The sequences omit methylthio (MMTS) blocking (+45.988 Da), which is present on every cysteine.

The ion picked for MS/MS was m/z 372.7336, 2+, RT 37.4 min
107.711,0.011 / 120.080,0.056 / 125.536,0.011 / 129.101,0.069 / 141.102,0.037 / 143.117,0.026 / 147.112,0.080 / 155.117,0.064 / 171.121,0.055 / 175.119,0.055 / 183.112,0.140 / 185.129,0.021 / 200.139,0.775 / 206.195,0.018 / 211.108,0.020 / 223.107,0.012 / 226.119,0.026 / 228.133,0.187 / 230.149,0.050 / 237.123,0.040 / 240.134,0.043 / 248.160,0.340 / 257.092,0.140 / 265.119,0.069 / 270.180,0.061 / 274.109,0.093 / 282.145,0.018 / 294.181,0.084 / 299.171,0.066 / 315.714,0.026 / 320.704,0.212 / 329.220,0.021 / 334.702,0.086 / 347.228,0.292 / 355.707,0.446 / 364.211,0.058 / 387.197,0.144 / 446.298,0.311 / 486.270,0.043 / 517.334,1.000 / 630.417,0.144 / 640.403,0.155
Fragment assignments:
- y1 +K, 147.11
- y2 +T, 248.16
- y3 +V, 347.23
- y4 +V, 446.30
- y5 +A, 517.33
- y6 +L, 630.42
- y6 2+, 315.71
- b2 +NL, 228.13
- b3 +A, 299.17
- y1-H2O, 129.10
- y2-H2O, 230.15
- y3-H2O, 329.22
- b2-NH3, 211.11
- b3-NH3, 282.15
- a2, 200.14
- int LA, 185.13
- int AVV, 270.18
Sequences that fit:
#1 NLAVVTK (90%)
Intensity explained: 62%

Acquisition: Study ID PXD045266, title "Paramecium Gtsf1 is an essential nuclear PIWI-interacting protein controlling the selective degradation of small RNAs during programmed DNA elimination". Sample origin: Paramecium triaurelia. Sample details: strain: 51; material: whole cells; time: about 1.5 h before onset of autogamy; extract: anti-FLAG immunoprecipitation. Proteins were proteolysed with trypsin. The instrument was LTQ Orbitrap Elite.